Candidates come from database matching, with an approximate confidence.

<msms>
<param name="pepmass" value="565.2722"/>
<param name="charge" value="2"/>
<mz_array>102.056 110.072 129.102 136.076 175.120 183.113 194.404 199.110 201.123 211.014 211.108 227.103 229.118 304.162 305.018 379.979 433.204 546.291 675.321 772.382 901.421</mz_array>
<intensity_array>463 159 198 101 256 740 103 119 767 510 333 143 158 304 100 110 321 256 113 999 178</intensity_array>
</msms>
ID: EVEPEIEER
Assignment confidence: 99%
Mods: none
Formula: C47H76N12O20
Monoisotopic mass: 1128.5299 Da
Bonds covered: 7 of 8
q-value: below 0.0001
Measured neutral mass: 1128.530 Da
Annotation: 102.056 [a1], 175.120 [y1], 199.110 [int. EP-28], 201.123 [a2], 211.108 [b2-18], 227.103 [int. EP], 229.118 [b2], 304.162 [y2], 433.204 [y3], 546.291 [y4], 675.321 [y5], 772.382 [y6], 901.421 [y7]

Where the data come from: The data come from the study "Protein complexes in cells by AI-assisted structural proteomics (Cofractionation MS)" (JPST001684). Sampled organism(s): Bacillus subtilis subsp. subtilis str. 168. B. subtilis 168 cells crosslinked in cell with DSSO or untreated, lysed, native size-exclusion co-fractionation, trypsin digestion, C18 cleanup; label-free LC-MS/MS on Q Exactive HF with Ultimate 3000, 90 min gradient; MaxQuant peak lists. Sample details: strain: 168. Cleavage enzyme: trypsin.